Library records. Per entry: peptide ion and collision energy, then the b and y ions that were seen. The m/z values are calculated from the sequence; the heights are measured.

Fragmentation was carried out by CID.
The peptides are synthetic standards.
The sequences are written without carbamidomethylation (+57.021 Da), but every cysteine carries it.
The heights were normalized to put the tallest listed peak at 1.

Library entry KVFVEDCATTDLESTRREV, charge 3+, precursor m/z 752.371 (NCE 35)
228.171 0.01 = b2 | 280.169 0.01 = y4++ | 359.692 0.01 = b6++ | 374.209 0.02 = y6++ | 375.239 0.02 = b3
403.230 0.01 = y3 | 474.307 0.04 = b4 | 475.226 0.02 = b8++ | 495.272 0.11 = y8++ | 559.331 0.01 = y4
576.274 0.01 = b10++ | 603.310 0.02 = y10++ | 603.350 0.02 = b5 | 633.787 0.01 = b11++ | 660.379 0.01 = y5
689.352 0.03 = y12++ | 690.329 0.02 = b12++ | 718.377 0.05 = b6 | 754.851 0.01 = b13++ | 769.367 0.18 = y13++
798.367 0.01 = b14++ | 826.881 0.14 = y14++ | 876.453 0.01 = y7 | 878.408 0.01 = b7 | 891.402 0.28 = y15++
926.941 0.02 = b16++ | 940.936 0.28 = y16++ | 949.445 0.01 = b8 | 989.537 0.06 = y8 | 1014.471 1.00 = y17++
1050.492 0.01 = b9 | 1064.005 0.48 = y18++ | 1069.513 0.09 = b18++ | 1104.564 0.01 = y9 | 1151.540 0.01 = b10
1205.612 0.01 = y10 | 1266.567 0.02 = b11 | 1379.651 0.01 = b12 | 1508.694 0.01 = b13 | 1537.728 0.01 = y13

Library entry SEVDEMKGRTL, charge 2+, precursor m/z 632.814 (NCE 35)
217.082 0.24 = b2 | 233.150 0.02 = y2 | 316.150 0.07 = b3 | 353.207 0.06 = y6++ | 389.251 0.09 = y3
410.181 0.01 = b7++ | 417.729 0.08 = y7++ | 431.177 0.10 = b4 | 446.272 0.82 = y4 | 475.242 0.25 = y8++
516.743 0.38 = b9++ | 524.776 1.00 = y9++ | 560.220 0.13 = b5 | 567.266 0.20 = b10++ | 574.367 0.50 = y5
589.298 0.12 = y10++ | 691.260 0.09 = b6 | 705.408 0.49 = y6 | 819.355 0.02 = b7 | 834.450 0.39 = y7
876.377 0.03 = b8 | 949.477 0.36 = y8 | 1032.478 0.04 = b9 | 1048.546 0.14 = y9 | 1133.526 0.01 = b10

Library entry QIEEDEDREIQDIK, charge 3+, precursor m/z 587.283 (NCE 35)
188.116 0.01 = y3++ | 242.150 0.10 = b2 | 252.145 0.01 = y4++ | 260.197 0.48 = y2 | 308.687 0.03 = y5++
371.193 0.06 = b3 | 373.208 0.03 = y6++ | 375.224 0.06 = y3 | 451.259 0.09 = y7++ | 500.235 0.14 = b4
503.282 0.16 = y4 | 508.772 0.38 = y8++ | 572.741 0.10 = b9++ | 573.293 0.42 = y9++ | 615.262 0.03 = b5
616.366 0.07 = y5 | 629.283 0.03 = b10++ | 630.807 0.75 = y10++ | 693.313 0.02 = b11++ | 695.328 1.00 = y11++
744.305 0.05 = b6 | 745.409 0.06 = y6 | 750.826 0.46 = b12++ | 759.850 0.86 = y12++ | 807.368 0.02 = b13++
816.392 0.05 = y13++ | 859.332 0.01 = b7 | 901.510 0.01 = y7 | 1015.433 0.01 = b8 | 1016.537 0.01 = y8
1144.475 0.01 = b9 | 1257.559 0.01 = b10 | 1260.607 0.01 = y10

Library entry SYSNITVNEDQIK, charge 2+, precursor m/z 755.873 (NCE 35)
251.103 0.02 = b2 | 260.197 0.04 = y2 | 338.135 0.02 = b3 | 388.255 0.04 = y3 | 423.222 0.01 = y7++
452.178 0.03 = b4 | 503.282 0.10 = y4 | 530.288 0.06 = y9++ | 565.262 0.29 = b5 | 587.309 0.01 = y10++
630.825 0.11 = y11++ | 632.325 0.09 = y5 | 666.309 0.05 = b6 | 712.357 0.05 = y12++ | 746.368 0.63 = y6
765.378 0.04 = b7 | 845.436 0.21 = y7 | 879.421 0.02 = b8 | 946.484 1.00 = y8 | 1008.463 0.05 = b9
1059.568 0.10 = y9 | 1123.490 0.03 = b10 | 1173.611 0.05 = y10 | 1251.549 0.06 = b11 | 1260.643 0.09 = y11
1364.633 0.08 = b12

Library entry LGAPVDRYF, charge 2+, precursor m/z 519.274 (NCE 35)
166.086 0.02 = y1 | 171.113 0.10 = b2 | 242.150 0.15 = b3 | 329.150 0.02 = y2 | 339.203 0.01 = b4
350.177 0.01 = y5++ | 355.203 0.01 = b7++ | 398.703 1.00 = y6++ | 434.222 0.37 = y7++ | 436.735 0.10 = b8++
438.271 0.03 = b5 | 462.732 0.02 = y8++ | 485.251 0.03 = y3 | 553.298 0.02 = b6 | 600.278 0.08 = y4
699.346 0.04 = y5 | 709.399 0.02 = b7 | 796.399 0.62 = y6 | 867.436 0.04 = y7 | 872.462 0.06 = b8
924.457 0.05 = y8

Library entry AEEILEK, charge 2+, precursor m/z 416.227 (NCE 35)
147.113 0.03 = y1 | 201.087 0.39 = b2 | 276.155 0.06 = y2 | 316.187 0.01 = y5++ | 330.130 0.08 = b3
380.708 0.02 = y6++ | 389.239 0.08 = y3 | 443.214 0.04 = b4 | 502.324 0.13 = y4 | 556.298 0.03 = b5
631.366 1.00 = y5 | 685.340 0.05 = b6 | 760.409 0.04 = y6

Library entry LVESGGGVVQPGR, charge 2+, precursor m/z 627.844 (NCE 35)
175.119 0.01 = y1 | 213.160 0.08 = b2 | 232.140 0.01 = y2 | 328.198 0.01 = y6++ | 329.193 1.00 = y3
342.202 0.07 = b3 | 356.709 0.01 = y7++ | 385.219 0.01 = y8++ | 413.730 0.01 = y9++ | 429.234 0.05 = b4
457.246 0.67 = y10++ | 457.252 0.67 = y4 | 486.256 0.06 = b5 | 521.767 0.36 = y11++ | 543.277 0.05 = b6
556.320 0.73 = y5 | 571.302 0.05 = y12++ | 600.299 0.07 = b7 | 655.389 0.11 = y6 | 699.367 0.44 = b8
712.410 0.16 = y7 | 769.432 0.26 = y8 | 798.436 0.47 = b9 | 826.453 0.27 = y9 | 913.485 0.34 = y10
926.494 0.84 = b10 | 1023.547 0.01 = b11 | 1042.528 0.29 = y11 | 1080.568 0.02 = b12 | 1141.596 0.01 = y12

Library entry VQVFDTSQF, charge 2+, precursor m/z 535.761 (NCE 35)
166.086 0.40 = y1 | 228.134 0.10 = b2 | 294.145 0.12 = y2 | 327.203 0.23 = b3 | 381.177 0.50 = y3
474.271 0.39 = b4 | 482.225 0.51 = y4 | 589.298 0.56 = b5 | 597.251 0.36 = y5 | 690.346 0.66 = b6
744.320 0.24 = y6 | 777.378 0.14 = b7 | 843.388 0.02 = y7 | 905.436 1.00 = b8 | 971.447 0.01 = y8

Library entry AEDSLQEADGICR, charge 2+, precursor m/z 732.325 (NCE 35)
316.114 0.10 = b3 | 335.150 0.47 = y2 | 346.163 0.01 = y6++ | 403.146 0.07 = b4 | 448.234 0.08 = y3
474.714 0.02 = y8++ | 505.255 0.65 = y4 | 516.230 0.26 = b5 | 531.256 0.02 = y9++ | 574.772 0.02 = y10++
620.282 0.62 = y5 | 632.285 0.20 = y11++ | 644.289 0.28 = b6 | 691.319 0.79 = y6 | 696.807 0.04 = y12++
773.331 0.28 = b7 | 820.362 0.98 = y7 | 844.368 0.27 = b8 | 948.420 1.00 = y8 | 959.395 0.36 = b9
1016.417 0.05 = b10 | 1061.504 0.16 = y9 | 1129.501 0.39 = b11 | 1148.536 0.14 = y10 | 1263.563 0.11 = y11
1289.531 0.10 = b12

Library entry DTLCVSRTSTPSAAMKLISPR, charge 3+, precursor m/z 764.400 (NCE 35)
217.082 0.01 = b2 | 272.172 0.07 = y2 | 293.190 0.01 = y5++ | 330.166 0.02 = b3 | 357.237 0.04 = y6++
359.204 0.16 = y3 | 416.703 0.02 = b7++ | 458.276 0.08 = y8++ | 467.227 0.02 = b8++ | 472.288 0.33 = y4
490.197 0.04 = b4 | 493.794 0.06 = y9++ | 537.310 0.05 = y10++ | 561.266 0.03 = b10++ | 585.372 1.00 = y5
585.837 1.00 = y11++ | 589.265 0.04 = b5 | 636.361 0.07 = y12++ | 653.309 0.03 = b12++ | 676.297 0.05 = b6
679.877 0.09 = y13++ | 713.467 0.47 = y6 | 724.346 0.11 = b14++ | 730.401 0.13 = y14++ | 789.866 0.05 = b15++
808.451 0.09 = y15++ | 832.398 0.09 = b7 | 844.507 0.34 = y7 | 851.967 0.28 = y16++ | 901.501 0.42 = y17++
910.456 0.34 = b17++ | 915.544 0.25 = y8 | 933.446 0.07 = b8 | 966.998 0.24 = b18++ | 981.517 0.43 = y18++
986.582 0.11 = y9 | 1010.514 0.06 = b19++ | 1020.478 0.09 = b9 | 1038.059 0.16 = y19++ | 1059.040 0.05 = b20++
1073.614 0.10 = y10 | 1088.583 0.08 = y20++ | 1121.526 0.42 = b10 | 1170.666 0.21 = y11 | 1218.578 0.01 = b11
1271.714 0.02 = y12 | 1305.610 0.03 = b12 | 1358.746 0.01 = y13 | 1376.647 0.05 = b13 | 1447.685 0.08 = b14
1459.794 0.01 = y14 | 1578.725 0.10 = b15 | 1706.820 0.01 = b16

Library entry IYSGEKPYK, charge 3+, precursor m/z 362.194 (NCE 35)
147.113 0.01 = y1 | 204.118 0.01 = y3++ | 268.166 0.01 = y4++ | 277.155 0.09 = b2 | 310.176 0.01 = y2
339.676 0.01 = b6++ | 364.187 0.01 = b3 | 388.203 0.01 = b7++ | 404.714 0.86 = y7++ | 407.229 0.03 = y3
421.208 0.01 = b4 | 469.735 0.01 = b8++ | 486.245 1.00 = y8++ | 535.324 0.01 = y4 | 550.251 0.01 = b5
664.366 0.01 = y5 | 678.346 0.01 = b6 | 721.388 0.01 = y6 | 775.398 0.01 = b7 | 808.420 0.01 = y7

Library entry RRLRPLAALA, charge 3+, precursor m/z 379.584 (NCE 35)
157.108 0.01 = b2++ | 203.139 0.04 = y2 | 213.650 0.01 = b3++ | 274.176 0.01 = y3 | 345.213 0.01 = y4
356.229 0.10 = y7++ | 396.769 0.01 = b6++ | 412.771 0.01 = y8++ | 426.294 0.01 = b3 | 458.297 0.01 = y5
467.806 1.00 = b8++ | 490.822 0.01 = y9++ | 524.349 0.72 = b9++ | 555.350 0.01 = y6 | 582.395 0.01 = b4
679.447 0.01 = b5 | 711.451 0.01 = y7 | 792.531 0.01 = b6 | 824.535 0.01 = y8 | 863.569 0.01 = b7
934.606 0.01 = b8